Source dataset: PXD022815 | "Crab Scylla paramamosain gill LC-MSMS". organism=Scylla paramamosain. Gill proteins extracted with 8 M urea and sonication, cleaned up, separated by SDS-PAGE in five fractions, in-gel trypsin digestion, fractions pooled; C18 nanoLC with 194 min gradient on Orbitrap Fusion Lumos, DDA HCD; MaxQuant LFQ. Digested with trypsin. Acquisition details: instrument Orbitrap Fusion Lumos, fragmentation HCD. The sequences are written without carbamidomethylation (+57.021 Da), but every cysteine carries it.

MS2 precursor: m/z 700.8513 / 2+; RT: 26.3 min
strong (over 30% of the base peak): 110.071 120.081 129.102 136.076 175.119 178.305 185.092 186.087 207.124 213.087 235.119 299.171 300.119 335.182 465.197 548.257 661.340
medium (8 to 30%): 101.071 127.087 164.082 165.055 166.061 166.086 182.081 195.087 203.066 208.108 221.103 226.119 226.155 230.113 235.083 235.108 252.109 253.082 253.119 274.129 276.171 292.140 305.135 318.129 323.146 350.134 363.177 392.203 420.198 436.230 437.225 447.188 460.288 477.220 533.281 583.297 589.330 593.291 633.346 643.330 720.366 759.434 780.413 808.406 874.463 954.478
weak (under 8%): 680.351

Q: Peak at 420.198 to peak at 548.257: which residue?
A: The gap comes to 128.059. The residue that fits is glutamine (Q), residue mass 128.059.

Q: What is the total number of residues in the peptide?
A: The peptide has 13 residues.

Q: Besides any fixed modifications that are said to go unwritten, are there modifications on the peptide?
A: None to report.

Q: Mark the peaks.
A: 101.071 a2, 110.071 imm H, 120.081 imm F, 166.086 y1, 208.108 b3-18, 226.119 b3, 235.108 y2-18, 253.119 y2, 292.140 internal-GPH, 299.171 internal-GQL, 300.119 internal-PDS, 323.146 internal-HGQ, 335.182 a4, 350.134 y3-18, 363.177 b4, 392.203 a5, 420.198 b5, 436.230 internal-HGQL, 447.188 y4-18, 465.197 y4, 533.281 internal-PHGQL, 548.257 b6, 593.291 y5, 633.346 a7, 643.330 b7-18, 661.340 b7, 680.351 internal-PHGQLF, 780.413 a8, 808.406 b8

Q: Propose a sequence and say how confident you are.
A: AGPHGQLFKPDSF
How sure: 99%

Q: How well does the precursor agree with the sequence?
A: The deviation from the calculated m/z of 700.8515 is -0.3 ppm.